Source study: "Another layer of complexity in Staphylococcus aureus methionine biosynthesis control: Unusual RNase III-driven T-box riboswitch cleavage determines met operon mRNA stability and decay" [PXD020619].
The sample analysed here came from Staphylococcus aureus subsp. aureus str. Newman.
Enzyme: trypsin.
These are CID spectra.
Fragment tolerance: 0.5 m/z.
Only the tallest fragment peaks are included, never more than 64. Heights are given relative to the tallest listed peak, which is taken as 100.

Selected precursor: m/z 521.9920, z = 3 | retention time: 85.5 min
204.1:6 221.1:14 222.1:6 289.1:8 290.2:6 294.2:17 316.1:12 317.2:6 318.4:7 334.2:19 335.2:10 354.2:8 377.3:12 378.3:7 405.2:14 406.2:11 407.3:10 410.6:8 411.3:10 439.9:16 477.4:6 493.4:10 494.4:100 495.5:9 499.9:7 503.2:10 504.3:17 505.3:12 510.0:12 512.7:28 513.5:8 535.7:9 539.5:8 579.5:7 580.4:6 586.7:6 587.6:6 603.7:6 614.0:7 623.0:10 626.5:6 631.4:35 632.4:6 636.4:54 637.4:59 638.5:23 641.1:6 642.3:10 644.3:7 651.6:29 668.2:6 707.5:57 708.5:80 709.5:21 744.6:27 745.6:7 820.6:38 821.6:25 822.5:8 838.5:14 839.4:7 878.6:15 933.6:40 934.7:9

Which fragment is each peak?
y4 494.4
b6 707.5
b5 636.4
b8 933.6
b7 820.6
y5 631.4
y6 744.6
b7 iso1 821.6
b4-18 504.3
b8 iso1 934.7
y4 iso1 495.5
b6(2+) 354.2
y6 iso1 745.6
b11(2+) 641.1
y5 iso1 632.4
y4-17 477.4

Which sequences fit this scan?
R(+10)LELNAIIHPIVR(+10) 0.99

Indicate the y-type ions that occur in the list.
y4, y5 and y6.

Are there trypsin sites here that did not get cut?
None.

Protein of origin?
Dephospho-CoA kinase (coaE, P63830), residues 81 to 93.

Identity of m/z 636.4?
m/z 636.4 is identified as b5, representing the first 5 residues (RLELN), charge 1+.